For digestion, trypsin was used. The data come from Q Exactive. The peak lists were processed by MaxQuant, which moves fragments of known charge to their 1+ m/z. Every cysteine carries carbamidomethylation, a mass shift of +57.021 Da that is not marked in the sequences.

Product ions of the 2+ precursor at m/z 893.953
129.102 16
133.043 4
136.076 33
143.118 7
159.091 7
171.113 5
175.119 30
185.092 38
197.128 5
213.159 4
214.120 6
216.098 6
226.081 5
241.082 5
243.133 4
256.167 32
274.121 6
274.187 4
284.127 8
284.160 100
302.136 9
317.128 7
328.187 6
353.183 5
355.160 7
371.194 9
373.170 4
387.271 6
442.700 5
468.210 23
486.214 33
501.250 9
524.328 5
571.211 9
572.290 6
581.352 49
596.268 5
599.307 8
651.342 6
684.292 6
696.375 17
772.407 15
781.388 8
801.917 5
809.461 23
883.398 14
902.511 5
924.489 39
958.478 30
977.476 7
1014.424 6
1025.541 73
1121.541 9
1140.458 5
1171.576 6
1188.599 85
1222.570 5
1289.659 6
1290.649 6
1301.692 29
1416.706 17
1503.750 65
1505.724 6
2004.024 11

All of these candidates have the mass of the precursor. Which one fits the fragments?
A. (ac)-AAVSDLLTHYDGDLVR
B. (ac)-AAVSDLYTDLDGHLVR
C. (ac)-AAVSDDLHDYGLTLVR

Which one? B, (ac)-AAVSDLYTDLDGHLVR. Matched b and y ions: 14 for A, 20 for B and 12 for C.

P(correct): 0.99
Labelled peaks:
136.076 Y immonium
143.118 internal-AV-CO
171.113 internal-AV
175.119 y1
185.092 b2
213.159 internal-LV
256.167 a3
274.187 y2
284.160 b3
302.136 internal-VSD
353.183 b4-H2O
371.194 b4
373.170 internal-AVSD
387.271 y3
468.210 b5-H2O
486.214 b5
524.328 y4
581.352 y5
599.307 b6
651.342 y11^2+
696.375 y6
801.917 y14^2+
809.461 y7
924.489 y8
1025.541 y9
1171.576 y10-NH3
1188.599 y10
1301.692 y11
1416.706 y12
1503.750 y13